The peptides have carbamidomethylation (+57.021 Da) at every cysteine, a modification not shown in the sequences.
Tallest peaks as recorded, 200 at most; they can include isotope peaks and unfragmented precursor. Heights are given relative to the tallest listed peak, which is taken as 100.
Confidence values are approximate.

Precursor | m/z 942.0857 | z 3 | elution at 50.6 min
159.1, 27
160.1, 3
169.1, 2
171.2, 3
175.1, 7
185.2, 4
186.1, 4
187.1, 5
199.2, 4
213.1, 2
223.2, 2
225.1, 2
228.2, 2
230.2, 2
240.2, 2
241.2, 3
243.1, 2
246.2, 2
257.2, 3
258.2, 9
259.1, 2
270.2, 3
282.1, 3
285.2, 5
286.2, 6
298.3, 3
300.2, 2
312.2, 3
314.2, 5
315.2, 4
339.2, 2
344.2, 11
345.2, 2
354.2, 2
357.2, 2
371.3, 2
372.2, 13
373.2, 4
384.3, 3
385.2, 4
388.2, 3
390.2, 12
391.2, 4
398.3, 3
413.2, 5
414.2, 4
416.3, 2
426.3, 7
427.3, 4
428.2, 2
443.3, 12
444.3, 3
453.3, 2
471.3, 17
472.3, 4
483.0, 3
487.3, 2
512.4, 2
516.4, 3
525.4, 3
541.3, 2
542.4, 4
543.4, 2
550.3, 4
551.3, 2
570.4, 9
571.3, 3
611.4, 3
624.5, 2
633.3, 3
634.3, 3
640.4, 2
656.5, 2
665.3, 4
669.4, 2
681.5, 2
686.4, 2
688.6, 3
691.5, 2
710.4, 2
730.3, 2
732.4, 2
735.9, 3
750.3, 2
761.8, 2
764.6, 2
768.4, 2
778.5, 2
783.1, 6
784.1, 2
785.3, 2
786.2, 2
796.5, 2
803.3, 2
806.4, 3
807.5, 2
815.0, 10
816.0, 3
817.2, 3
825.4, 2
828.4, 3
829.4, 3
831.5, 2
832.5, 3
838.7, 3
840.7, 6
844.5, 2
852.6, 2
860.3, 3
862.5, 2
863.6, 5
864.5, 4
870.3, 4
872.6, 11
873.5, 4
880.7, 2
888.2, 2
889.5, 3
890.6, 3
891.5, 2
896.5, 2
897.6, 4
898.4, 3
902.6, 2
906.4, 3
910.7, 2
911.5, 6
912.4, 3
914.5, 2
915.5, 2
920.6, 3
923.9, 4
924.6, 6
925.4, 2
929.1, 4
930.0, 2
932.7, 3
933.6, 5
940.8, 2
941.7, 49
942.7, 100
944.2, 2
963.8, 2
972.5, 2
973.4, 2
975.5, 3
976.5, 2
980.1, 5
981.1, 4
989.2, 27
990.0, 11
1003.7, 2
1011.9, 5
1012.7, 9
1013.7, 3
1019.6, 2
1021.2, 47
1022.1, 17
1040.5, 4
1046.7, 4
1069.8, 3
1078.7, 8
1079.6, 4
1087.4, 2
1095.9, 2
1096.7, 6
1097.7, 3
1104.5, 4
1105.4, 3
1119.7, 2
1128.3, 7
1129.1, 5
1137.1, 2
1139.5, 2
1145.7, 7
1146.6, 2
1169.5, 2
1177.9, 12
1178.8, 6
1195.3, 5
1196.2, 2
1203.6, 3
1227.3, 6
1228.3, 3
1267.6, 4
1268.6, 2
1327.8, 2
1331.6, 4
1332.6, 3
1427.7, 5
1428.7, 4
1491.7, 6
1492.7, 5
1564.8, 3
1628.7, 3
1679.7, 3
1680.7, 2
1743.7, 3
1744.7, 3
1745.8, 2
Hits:
* GGAWVVVDPSIN(deam)HCGAVEM(ox)YCDGSAR (0.80)
* GGAWVVVDPSINHCGAVEM(ox)YCDGSAR as its M+1 isotope (0.05)
Deamidation and a 13C precursor both add about 1 Da.
Protein match: Acetyl-CoA carboxylase, putative (Tb08.10K10.720, Q57YR7)
Species: Trypanosoma brucei
Observed mass: 2823.235 Da
Fragment matches for the first candidate:
1021.2 y18^2+
159.1 imm. W
471.3 b5
372.2 b4
443.3 a5
1177.9 y21^2+
390.2 y4
872.6 y15^2+
344.2 a4
815.0 y14^2+
570.4 b6
1078.7 y19^2+
175.1 y1
1128.3 y20^2+
1491.7 y13
1227.3 y22^2+
1492.7 y13 13C
1331.6 y12
542.4 a6
665.3 y6
472.3 b5 13C
929.1 y16^2+
1104.5 y9
391.2 y4 13C
1744.7 y15 13C
571.3 b6 13C
1203.6 y10
828.4 y7
1628.7 y14
1743.7 y15
1332.6 y12 13C
1105.4 y9 13C
354.2 b4-H2O
669.4 b7
246.2 y2
487.3 y5-H2O

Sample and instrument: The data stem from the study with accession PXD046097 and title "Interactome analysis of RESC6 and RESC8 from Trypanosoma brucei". The origin of the sample is Trypanosoma brucei. The study asks how the organizer protein RESC14 shapes protein interactions within the RNA editing substrate binding complex in Trypanosoma brucei mitochondria. RESC6 and RESC8 were TurboID-tagged in a RESC14 RNAi background, biotinylated mitochondrial proteins were pulled down with streptavidin, and the parental 29-13 cells served as the negative control. Sample conditions: strain: procyclic form 29-13; material: mitochondrial extract; extract: streptavidin pulldown of biotinylated proteins; genotype: RESC8-TurboID, RESC14 RNAi. The enzyme used for digestion was trypsin. Measured on Orbitrap Fusion Lumos (HCD). Fragment m/z values are accurate only to about 0.5.